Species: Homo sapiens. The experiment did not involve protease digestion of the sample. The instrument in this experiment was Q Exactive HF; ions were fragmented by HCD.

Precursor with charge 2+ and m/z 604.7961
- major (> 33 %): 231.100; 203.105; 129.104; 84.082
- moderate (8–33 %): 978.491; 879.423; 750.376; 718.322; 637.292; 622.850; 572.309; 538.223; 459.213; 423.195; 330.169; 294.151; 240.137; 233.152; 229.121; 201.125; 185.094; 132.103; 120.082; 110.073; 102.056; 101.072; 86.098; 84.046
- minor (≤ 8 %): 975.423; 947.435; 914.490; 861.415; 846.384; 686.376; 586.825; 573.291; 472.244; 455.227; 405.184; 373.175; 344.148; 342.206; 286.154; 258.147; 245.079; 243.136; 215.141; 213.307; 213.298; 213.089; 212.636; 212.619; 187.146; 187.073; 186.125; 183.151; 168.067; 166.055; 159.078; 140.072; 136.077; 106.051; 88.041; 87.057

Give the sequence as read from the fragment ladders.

Precursor m/z 604.7961, charge 2+, neutral mass 1207.578 Da.

With water plus a proton (19.018) as the starting point, the y ladder from the C-terminus reads:
y1 166.055: +147.037 = M(+15.99)
y2 294.151: +128.096 = K
y3 423.195: +129.044 = E
y4 538.223: +115.028 = D
y5 637.292: +99.069 = V
y6 750.376: +113.084 = L/I
y7 879.423: +129.047 = E
y8 978.491: +99.068 = V
Gap between the last y ion and the whole peptide (MH+): 230.09 = a gap that could be E + T, or M + V

b series, read from the N-terminus, beginning at a proton (1.007):
b2 231.100: +230.093 = a gap that could be E + T, or M + V
b3 330.169: +99.069 = V
b4 459.213: +129.044 = E

Putting the steps together: (230.093 Da)VELVDEKM[+15.9949]. This is not a full sequence. Each L may be isoleucine.

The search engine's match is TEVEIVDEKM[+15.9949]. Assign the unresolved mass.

230.093: TE, 230.090 by calculation
Calculated mass 1207.564 Da; observed 1207.578 Da.

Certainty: confident, 99%
Peak assignments: {"y1": 166.055, "y2": 294.151, "y3": 423.195, "y4": 538.223, "y5": 637.292, "y6": 750.376, "y7": 879.423, "y8": 978.491, "b2": 231.100, "b3": 330.169, "b4": 459.213, "y3-H2O": 405.184, "y5-CH4SO": 573.291, "y6-CH4SO": 686.376, "y7-H2O": 861.415, "y8-CH4SO": 914.490, "b2-H2O": 213.089, "a2": 203.105, "int EV-CO": 201.125, "int EI-CO": 215.141, "int EV": 229.121, "int EK-H2O": 240.137, "int EI": 243.136, "int DE": 245.079, "int EK": 258.147, "int VEI": 342.206, "int VDE": 344.148, "int DEK": 373.175, "int VDEK": 472.244, "Imm-E-H2O": 84.046, "Imm-K-NH3": 84.082, "Imm-L/I": 86.098, "Imm-D": 88.041, "Imm-E": 102.056}